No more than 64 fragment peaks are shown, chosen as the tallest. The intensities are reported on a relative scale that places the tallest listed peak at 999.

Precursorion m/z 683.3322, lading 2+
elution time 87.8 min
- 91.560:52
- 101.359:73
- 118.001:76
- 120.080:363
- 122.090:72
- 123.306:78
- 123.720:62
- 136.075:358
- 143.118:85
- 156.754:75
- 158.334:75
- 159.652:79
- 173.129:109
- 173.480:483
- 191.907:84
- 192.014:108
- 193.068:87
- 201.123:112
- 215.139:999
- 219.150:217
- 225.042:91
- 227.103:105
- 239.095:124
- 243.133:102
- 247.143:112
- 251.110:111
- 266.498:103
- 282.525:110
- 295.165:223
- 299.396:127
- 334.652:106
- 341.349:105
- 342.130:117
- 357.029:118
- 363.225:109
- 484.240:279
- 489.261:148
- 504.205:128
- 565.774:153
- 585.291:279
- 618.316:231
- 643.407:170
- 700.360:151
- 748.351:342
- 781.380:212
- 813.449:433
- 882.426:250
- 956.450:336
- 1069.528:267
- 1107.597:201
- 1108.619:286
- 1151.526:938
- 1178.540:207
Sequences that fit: {"FVIEEYTGPDPV": "near certain"}
Mods: none; Molecular formula: C64H92N12O21; Theoretical neutral mass: 1364.6500 Da; Error: -0.1 ppm; Intensity explained: 46%; Bond coverage: 6 of 11; Protein's organism: Homo sapiens; Observed mass: 1364.650 Da; Residues whose order the peaks leave open: F1-V2, I3-E4, G8-D10, P11-V12
Marked peaks:
* 215.14 = y(2)
* 1151.53 = b(10)
* 120.08 = immonium F
* 136.08 = immonium Y
* 748.35 = y(7)
* 484.24 = y(5)
* 585.29 = y(6)
* 882.43 = b(7)
* 618.32 = b(5)
* 219.15 = a(2)
* 781.38 = b(6)
* 489.26 = b(4)
* 247.14 = b(2)
* 243.13 = int(IE)

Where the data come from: The sample is from Homo sapiens. Sample details: run type: fraction series; strain: SK-N-MC expressing HLA-A*02:01; material: cells; health: Ewing sarcoma; treatment: untreated; extract: HLA class I peptides (bb7.2 immunoprecipitation); fraction: 4. The analysis was done without digesting the sample with a protease. What were the spectra measured on? Orbitrap Fusion.